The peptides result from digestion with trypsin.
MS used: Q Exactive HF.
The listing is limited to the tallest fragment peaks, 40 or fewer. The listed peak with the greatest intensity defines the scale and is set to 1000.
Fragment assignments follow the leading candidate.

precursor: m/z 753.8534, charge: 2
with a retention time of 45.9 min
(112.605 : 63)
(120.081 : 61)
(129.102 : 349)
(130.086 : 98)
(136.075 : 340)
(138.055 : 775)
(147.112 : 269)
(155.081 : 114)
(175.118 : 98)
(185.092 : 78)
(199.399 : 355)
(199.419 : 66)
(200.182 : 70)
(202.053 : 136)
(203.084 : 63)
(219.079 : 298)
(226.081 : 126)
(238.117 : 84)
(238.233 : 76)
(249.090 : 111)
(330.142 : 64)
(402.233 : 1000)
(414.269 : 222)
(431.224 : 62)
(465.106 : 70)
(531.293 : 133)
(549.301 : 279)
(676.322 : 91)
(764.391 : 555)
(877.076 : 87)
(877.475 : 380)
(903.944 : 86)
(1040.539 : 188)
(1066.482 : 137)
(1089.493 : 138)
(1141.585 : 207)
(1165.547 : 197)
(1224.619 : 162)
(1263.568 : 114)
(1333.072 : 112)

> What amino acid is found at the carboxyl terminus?
Lysine, i.e. K.

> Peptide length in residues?
It contains 13 residues.

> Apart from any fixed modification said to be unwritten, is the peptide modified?
Yes. What should be reported: oxidation on M2 and oxidation on M3.

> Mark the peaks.
m/z 147.112: y1 +K
m/z 402.233: y4 +PSA
m/z 549.301: y5 +F
m/z 764.391: y7 +SQ
m/z 877.475: y8 +L
m/z 1040.539: y9 +Y
m/z 1141.585: y10 +T
m/z 219.079: b2 +AM[Oxidation]
m/z 129.102: y1-H2O
m/z 130.086: y1-NH3
m/z 531.293: y5-H2O
m/z 1224.619: y11-CH4SO
m/z 155.081: b2-CH4SO
m/z 185.092: internal-PS
m/z 249.090: internal-M[Oxidation]T
m/z 120.081: Imm-F
m/z 136.075: Imm-Y

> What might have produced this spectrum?
AM[Oxidation]M[Oxidation]TYLSQFPSAK (very strong)

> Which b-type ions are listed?
b2.